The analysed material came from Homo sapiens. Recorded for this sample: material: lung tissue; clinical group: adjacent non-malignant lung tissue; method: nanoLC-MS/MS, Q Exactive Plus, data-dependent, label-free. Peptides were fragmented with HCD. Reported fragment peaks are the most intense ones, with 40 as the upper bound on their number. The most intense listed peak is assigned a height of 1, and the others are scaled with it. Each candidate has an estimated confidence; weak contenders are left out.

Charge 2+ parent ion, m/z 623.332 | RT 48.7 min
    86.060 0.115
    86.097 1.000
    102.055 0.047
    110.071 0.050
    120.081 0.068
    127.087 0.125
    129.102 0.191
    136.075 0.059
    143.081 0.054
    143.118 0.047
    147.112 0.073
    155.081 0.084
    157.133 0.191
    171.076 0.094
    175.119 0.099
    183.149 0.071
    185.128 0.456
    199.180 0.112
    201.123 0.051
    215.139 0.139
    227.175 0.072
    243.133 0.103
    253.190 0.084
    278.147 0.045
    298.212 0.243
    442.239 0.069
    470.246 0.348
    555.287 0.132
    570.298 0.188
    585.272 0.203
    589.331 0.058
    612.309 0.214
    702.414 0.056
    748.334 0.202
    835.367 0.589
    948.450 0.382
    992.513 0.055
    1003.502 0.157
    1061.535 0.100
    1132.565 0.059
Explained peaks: Imm-L/I (86.097), Imm-H (110.071), Imm-Y (136.075), a2 (157.133), y1 (175.119), b2 (185.128), IL-CO internal (199.180), LS internal (201.123), IL internal (227.175), b3 (298.212), y4 (470.246), y5 (585.272), y6 (748.334), y7 (835.367), y8 (948.450), y9 (1061.535), y10 (1132.565)
Matches:
  IAILSYN(deam)SHAR (prob. 99%)
Modifications: deamidation on N7
Formula: C55H88N16O17
Bonds covered: 8 of 10
Protein: Collagen alpha-6(VI) chain (COL6A6, A6NMZ7)
Position in protein: 1800-1810
Precursor neutral mass: 1244.649 Da
Residues the ladder does not order: S8-A10